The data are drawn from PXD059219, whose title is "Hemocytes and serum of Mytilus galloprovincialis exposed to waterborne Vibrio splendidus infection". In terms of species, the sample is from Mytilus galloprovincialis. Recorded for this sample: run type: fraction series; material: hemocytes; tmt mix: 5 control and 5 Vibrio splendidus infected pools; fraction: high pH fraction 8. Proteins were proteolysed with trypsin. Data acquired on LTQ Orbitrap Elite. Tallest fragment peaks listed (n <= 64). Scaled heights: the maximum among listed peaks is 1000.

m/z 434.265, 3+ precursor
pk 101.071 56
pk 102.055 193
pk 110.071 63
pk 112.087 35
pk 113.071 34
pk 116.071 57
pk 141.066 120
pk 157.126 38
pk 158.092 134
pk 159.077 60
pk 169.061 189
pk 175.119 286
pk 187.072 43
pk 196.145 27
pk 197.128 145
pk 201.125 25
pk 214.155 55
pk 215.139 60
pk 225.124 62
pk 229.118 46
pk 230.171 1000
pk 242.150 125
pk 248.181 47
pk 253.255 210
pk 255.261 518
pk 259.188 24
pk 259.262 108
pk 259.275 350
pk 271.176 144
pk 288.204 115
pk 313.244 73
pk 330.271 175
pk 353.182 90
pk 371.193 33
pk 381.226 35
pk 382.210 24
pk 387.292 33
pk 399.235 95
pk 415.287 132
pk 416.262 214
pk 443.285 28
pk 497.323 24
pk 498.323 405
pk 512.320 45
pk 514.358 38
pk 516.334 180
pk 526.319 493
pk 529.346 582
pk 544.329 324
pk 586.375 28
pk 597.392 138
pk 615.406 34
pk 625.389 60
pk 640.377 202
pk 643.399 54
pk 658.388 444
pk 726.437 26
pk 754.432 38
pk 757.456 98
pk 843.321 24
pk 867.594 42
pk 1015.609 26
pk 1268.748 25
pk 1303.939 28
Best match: EGK(+229.16)VELQIR
How sure: 99%
Modified residues: a TMT 6/10/11-plex tag on K3 | Formula: C54[13C]4H102N15[15N]O17 | Monoisotopic mass: 1299.7713 Da | Share of listed intensity explained: 66% | Cleavages seen: 8 of 8 | Protein match: Transglutaminase-like domain-containing protein (MGAL_10B086807, A0A8B6H439) | Observed mass: 1299.773 Da | Stretches of unproven order: none
Peaks accounted for:
y1: 175.119
y2: 288.204
y3: 416.262
y4: 529.346
y5: 658.388
y6: 757.456
y8++: 586.375
b2: 187.072
b3: 544.329
b4: 643.399
y1-NH3: 158.092
y2-NH3: 271.176
y3-NH3: 399.235
y4-NH3: 512.320
y5-H2O: 640.377
b2-H2O: 169.061
b3-H2O: 526.319
b4-H2O: 625.389
b5-H2O: 754.432
a1: 102.055
a2: 159.077
a3: 516.334
a4: 615.406
internal VE-CO: 201.125
internal LQ-CO: 214.155
internal VE: 229.118
internal LQ: 242.150
internal ELQ-H2O: 353.182
internal ELQ: 371.193
internal GK(+229.16)-CO: 387.292
internal GK(+229.16): 415.287
internal GK(+229.16)V: 514.358
imm(Q): 101.071
imm(R-NH3): 112.087
cleaved tag: 230.171